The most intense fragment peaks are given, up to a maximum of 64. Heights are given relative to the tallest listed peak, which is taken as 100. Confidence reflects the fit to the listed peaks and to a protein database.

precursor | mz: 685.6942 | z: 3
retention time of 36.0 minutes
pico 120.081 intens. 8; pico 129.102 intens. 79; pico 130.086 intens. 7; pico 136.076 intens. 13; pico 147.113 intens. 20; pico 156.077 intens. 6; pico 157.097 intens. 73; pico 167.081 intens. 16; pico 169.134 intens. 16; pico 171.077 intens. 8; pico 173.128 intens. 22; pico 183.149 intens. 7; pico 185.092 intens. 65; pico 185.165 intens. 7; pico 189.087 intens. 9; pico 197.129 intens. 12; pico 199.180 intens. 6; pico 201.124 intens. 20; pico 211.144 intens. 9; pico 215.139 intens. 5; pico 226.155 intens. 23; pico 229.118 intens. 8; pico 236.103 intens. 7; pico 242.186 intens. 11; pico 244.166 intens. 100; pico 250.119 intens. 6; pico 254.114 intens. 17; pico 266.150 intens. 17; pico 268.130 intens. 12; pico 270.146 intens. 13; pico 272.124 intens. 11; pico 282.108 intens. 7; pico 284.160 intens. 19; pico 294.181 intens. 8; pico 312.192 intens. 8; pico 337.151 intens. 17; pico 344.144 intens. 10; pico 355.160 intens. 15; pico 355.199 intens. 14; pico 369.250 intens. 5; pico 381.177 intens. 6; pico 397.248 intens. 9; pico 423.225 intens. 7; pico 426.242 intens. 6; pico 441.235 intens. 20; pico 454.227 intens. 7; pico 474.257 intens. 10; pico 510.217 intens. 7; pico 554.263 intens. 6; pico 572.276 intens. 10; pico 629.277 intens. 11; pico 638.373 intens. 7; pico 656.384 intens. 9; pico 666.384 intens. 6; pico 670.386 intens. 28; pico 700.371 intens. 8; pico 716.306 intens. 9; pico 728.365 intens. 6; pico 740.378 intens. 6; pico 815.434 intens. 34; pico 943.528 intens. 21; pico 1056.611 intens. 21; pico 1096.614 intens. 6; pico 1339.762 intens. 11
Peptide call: SPSTVEDPSVLKMPLTEPK - firm, 99%
Mods: none; Calculated mass: 2054.0606 Da; Explained intensity: 79%; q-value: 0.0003; Observed mass: 2054.061 Da
Peaks accounted for:
| m/z | ion |
|---|---|
| 244.17 | y(2) |
| 129.10 | y(1)-H2O |
| 157.10 | a(2) |
| 185.09 | b(2) |
| 815.43 | y(7) |
| 670.39 | y(12)^2+ |
| 226.16 | y(2)-H2O |
| 173.13 | int(TV-CO) |
| 1056.61 | y(9) |
| 943.53 | y(8) |
| 147.11 | y(1) |
| 441.24 | int(PLTE) |
| 201.12 | int(TV) |
| 284.16 | int(PSV) |
| 254.11 | b(3)-H2O |
| 266.15 | int(PSV-H2O) |
| 167.08 | b(2)-H2O |
| 355.16 | b(4)-H2O |
| 355.20 | y(3)-H2O |
| 197.13 | int(LT-H2O) |
| 629.28 | int(PSTVED) |
| 272.12 | b(3) |
| 1339.76 | y(12) |
| 242.19 | int(LK) |
| 474.26 | y(4) |
| 344.14 | int(VED) |
| 716.31 | b(7) |
| 211.14 | int(PL) |
| 656.38 | int(PSVLKM) |
| 189.09 | int(ST) |
| 312.19 | int(PLT) |
| 229.12 | y(4)-NH3^2+ |
| 294.18 | int(PLT-H2O) |
| 171.08 | int(ST-H2O) |
| 183.15 | int(PL-CO) |
| 454.23 | b(5)-H2O |
| 130.09 | y(1)-NH3 |
| 666.38 | y(6)-H2O |
| 215.14 | int(LT) |

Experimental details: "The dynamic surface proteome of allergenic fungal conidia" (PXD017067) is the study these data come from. Sample conditions: organism: Alternaria alternata; material: resting conidia. Proteins were proteolysed with trypsin. Spectra from Q Exactive.